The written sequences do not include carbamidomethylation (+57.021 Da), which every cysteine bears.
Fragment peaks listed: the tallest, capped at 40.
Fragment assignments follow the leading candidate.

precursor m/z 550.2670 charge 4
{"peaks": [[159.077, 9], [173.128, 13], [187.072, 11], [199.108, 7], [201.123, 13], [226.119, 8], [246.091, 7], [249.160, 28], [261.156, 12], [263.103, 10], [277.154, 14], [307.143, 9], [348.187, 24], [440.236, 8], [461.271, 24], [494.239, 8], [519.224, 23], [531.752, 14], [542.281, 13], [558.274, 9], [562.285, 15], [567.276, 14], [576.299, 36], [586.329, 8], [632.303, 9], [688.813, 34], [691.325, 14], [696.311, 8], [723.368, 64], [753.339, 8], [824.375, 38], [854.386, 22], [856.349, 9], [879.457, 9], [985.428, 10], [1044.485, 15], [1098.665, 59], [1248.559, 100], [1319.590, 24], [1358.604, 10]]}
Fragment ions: {"y2": 261.16, "y3": 348.19, "y4": 461.27, "y5": 576.30, "y6": 723.37, "y8": 879.46, "y8 2+": 440.24, "b5": 494.24, "b11 2+": 531.75, "b12 2+": 567.28, "b13": 1248.56, "b14": 1319.59, "b15 2+": 688.81, "b6-H2O 2+": 307.14, "b11-H2O": 1044.49, "b15-H2O": 1358.60, "internal TG": 159.08, "internal IS-CO": 173.13, "internal GE": 187.07, "internal IS": 201.12, "internal FD": 263.10}
Putative peptide: GIHGEHSVSTGADAGVFDISNK
Estimated probability: 0.99
Chemical formula: C93H144N28O34
Calculated mass: 2197.0400 Da
Bonds covered: 11 of 21
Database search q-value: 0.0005

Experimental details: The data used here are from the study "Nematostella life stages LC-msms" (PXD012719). Species: Nematostella vectensis. Cleaved with trypsin. Measurements were performed with Q Exactive as the instrument. Note that fragments of known charge are reported as if singly charged.